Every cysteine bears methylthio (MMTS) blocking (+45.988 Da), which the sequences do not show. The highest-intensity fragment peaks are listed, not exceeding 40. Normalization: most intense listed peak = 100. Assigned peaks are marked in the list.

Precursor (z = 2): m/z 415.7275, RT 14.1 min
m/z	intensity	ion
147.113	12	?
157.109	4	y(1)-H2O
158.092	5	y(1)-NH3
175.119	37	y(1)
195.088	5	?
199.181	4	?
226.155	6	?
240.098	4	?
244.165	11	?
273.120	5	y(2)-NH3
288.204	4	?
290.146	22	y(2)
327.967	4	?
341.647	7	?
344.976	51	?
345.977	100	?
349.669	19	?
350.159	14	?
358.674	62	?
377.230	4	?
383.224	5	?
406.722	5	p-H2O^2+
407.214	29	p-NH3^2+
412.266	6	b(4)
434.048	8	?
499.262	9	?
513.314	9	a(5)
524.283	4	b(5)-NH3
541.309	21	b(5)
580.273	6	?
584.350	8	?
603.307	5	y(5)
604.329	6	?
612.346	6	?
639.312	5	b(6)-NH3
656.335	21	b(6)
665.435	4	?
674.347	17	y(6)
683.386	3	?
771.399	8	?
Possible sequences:
1. RAALEDR [0.99]
Precursor error: -0.2 ppm
Explained intensity: 35%
Backbone bonds with an ion: 5 of 6
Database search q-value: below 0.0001
Protein: Scaffold attachment factor B2 (Safb2, Q80YR5)
Stretches of unproven order: A3-L4

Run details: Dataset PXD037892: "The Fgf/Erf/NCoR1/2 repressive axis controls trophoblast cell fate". The biological source of the sample is Mus musculus. The proteins were cleaved with trypsin. Precursor fragmentation: HCD.